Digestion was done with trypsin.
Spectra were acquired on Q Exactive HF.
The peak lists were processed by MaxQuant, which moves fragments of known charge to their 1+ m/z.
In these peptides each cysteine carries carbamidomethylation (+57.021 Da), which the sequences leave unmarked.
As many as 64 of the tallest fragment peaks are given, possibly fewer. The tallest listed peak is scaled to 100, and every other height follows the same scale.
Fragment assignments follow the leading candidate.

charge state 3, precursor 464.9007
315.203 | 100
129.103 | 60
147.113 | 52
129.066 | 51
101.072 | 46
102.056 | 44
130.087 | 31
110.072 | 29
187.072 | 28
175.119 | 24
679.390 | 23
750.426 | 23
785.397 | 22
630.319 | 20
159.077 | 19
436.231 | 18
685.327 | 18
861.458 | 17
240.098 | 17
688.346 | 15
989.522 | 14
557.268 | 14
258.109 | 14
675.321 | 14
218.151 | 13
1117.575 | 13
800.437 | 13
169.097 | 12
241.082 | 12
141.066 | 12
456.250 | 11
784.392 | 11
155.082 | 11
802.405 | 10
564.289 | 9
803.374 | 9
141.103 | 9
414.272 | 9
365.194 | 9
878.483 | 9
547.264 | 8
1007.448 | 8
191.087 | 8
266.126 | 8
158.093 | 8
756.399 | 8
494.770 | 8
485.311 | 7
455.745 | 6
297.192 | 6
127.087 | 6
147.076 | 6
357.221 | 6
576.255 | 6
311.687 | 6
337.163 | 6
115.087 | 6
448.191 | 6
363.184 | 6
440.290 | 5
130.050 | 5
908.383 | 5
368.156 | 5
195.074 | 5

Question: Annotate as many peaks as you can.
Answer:
147.113	y1
218.151	y2
315.203	y3
414.272	y4
485.311	y5
311.687	y6++
679.390	y7
750.426	y8
878.483	y9
129.066	b2
258.109	b3
908.383	b9
129.103	y1-H2O
130.087	y1-NH3
297.192	y3-H2O
861.458	y9-NH3
989.522	y10-NH3
1117.575	y11-H2O
240.098	b3-H2O
101.072	a2
141.103	PA-CO internal
159.077	GE-CO internal
169.097	PA internal
187.072	GE internal
266.126	AGH internal
337.163	AGHA internal
365.194	GHAV internal
102.056	imm. E
110.072	imm. H

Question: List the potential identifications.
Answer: AGEEQQAGHAVPAK
Match confidence: 99%
Also possible: none

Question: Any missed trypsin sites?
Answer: None were missed.

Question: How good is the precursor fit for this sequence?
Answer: theoretical_mz=464.9004; error=+0.7 ppm.

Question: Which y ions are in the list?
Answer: y1, y2, y3, y4, y5, y6, y7, y8 and y9.

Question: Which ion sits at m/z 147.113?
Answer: m/z 147.113 is due to y1, that is, the last residue (K), charge 1+.